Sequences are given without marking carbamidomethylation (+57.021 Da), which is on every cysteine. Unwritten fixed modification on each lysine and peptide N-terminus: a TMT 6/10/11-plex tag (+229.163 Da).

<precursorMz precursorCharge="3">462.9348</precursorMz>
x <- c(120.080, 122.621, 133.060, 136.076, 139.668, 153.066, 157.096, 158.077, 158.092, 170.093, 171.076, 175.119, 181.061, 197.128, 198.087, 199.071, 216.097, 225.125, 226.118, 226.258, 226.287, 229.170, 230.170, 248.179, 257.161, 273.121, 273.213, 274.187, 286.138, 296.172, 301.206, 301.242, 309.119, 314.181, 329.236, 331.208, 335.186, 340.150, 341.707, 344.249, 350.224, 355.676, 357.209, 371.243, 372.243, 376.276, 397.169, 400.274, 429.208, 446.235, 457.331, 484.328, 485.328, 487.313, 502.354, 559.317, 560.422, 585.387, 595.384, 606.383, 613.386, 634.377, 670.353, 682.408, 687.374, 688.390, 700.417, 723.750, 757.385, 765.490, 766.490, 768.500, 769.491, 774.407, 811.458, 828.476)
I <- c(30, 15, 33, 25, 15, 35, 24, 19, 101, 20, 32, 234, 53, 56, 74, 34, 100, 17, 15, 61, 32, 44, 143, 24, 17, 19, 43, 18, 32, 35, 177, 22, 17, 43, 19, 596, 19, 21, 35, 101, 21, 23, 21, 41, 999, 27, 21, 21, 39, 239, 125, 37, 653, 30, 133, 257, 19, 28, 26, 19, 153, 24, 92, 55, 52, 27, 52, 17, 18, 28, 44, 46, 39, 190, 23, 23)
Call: AAIQSQLDGVR
Estimated probability: 99%
Lower-ranked matches: -
Modifications: only the fixed ones
Chemical formula: C56[13C]4H104N17[15N]O19
Error: -0.3 ppm
Share of listed intensity explained: 77%
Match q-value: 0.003
Observed mass: 1385.783 Da
Residues the ladder does not order: none
Ions assigned: GV internal 157.096, y1-NH3 158.092, y1 175.119, QS-H2O internal 198.087, QS internal 216.097, intact tag 230.170, y2-NH3 257.161, a1 273.213, y2 274.187, LDG internal 286.138, b1 301.206, y3-NH3 314.181, y3 331.208, y6-H2O++ 335.186, a2 344.249, b2 372.243, y4-NH3 429.208, y4 446.235, a3 457.331, b3 485.328, y5 559.317, a4 585.387, b4 613.386, y6-NH3 670.353, b5-H2O 682.408, y6 687.374, b5 700.417, y7-NH3 757.385, y7 774.407, b6 828.476

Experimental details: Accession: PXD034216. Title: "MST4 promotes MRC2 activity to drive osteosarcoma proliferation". Sample organism: Homo sapiens. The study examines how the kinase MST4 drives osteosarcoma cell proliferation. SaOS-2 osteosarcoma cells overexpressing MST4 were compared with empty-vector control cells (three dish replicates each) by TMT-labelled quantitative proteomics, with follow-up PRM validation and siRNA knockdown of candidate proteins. The sample: strain: SaOS-2; material: osteosarcoma cells; tmt mix: MST4 overexpression and empty vector control, three replicates each. Proteolytic enzyme: trypsin. The mass spectrometer used was Orbitrap Fusion, with HCD as the fragmentation method.